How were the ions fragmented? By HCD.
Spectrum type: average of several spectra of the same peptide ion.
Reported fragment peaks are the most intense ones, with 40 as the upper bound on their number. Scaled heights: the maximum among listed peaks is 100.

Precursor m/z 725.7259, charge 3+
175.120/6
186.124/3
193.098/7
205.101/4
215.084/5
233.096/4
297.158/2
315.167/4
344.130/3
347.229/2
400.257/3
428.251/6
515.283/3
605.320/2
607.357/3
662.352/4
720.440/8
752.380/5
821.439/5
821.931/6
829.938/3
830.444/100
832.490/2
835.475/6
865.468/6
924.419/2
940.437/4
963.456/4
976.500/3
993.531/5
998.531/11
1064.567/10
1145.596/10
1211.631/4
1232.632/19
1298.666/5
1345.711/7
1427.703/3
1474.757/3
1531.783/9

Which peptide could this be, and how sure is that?
M[+15.9949]IVRKGELSFYDIFTLAR
Assignment confidence: 0.99

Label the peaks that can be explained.
175.120 y1 | 186.124 int KG | 297.158 int KGE-H2O | 315.167 int KGE | 428.251 int KGEL | 607.357 y5 | 720.440 y6 | 821.439 y14-H2O++ | 821.931 y14-NH3++ | 835.475 y7 | 998.531 y8 | 1145.596 y9 | 1232.632 y10 | 1345.711 y11 | 1474.757 y12 | 1531.783 y13

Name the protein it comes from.
Inner membrane protein YlaC (ylaC, P0AAS0), residues 134 to 151.